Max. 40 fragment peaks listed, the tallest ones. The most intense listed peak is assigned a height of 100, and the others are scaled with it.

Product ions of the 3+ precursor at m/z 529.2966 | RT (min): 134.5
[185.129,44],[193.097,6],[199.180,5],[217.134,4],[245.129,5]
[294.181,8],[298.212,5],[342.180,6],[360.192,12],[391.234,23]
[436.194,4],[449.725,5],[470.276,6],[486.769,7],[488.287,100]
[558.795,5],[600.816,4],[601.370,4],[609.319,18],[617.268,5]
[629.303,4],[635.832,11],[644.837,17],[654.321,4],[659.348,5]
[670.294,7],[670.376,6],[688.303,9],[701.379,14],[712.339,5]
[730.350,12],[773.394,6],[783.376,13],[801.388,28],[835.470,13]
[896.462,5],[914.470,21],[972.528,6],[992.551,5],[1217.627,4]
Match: AIIATGSHSFIPPFK - high
PTMs: none; Chemical formula: C76H116N18O19; Monoisotopic mass: 1584.8664 Da; Precursor mass error: +1.0 ppm; Intensity explained: 64%; Bonds covered: 10 of 14; Taxon: Chlorobaculum tepidum; Measured neutral mass: 1584.868 Da; Residues whose order the peaks leave open: A1-I2, G6-S7, S9-F10, F14-K15
Peaks accounted for: 185.13 [b2], 217.13 [int PF-CO], 245.13 [int PF], 294.18 [y2], 298.21 [b3], 342.18 [int PPF], 391.23 [y3], 470.28 [y4-H2O], 486.77 [y8++], 488.29 [y4], 558.80 [y10++], 601.37 [y5], 609.32 [y11++], 635.83 [y12-H2O++], 644.84 [y12++], 701.38 [y13++], 835.47 [y7], 972.53 [y8], 1217.63 [y11]

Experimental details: organism=Chlorobaculum tepidum TLS. The sample: material: whole cell lysate; time: 40 hours post incubation. Protein cleavage by trypsin. Fragmentation type: HCD.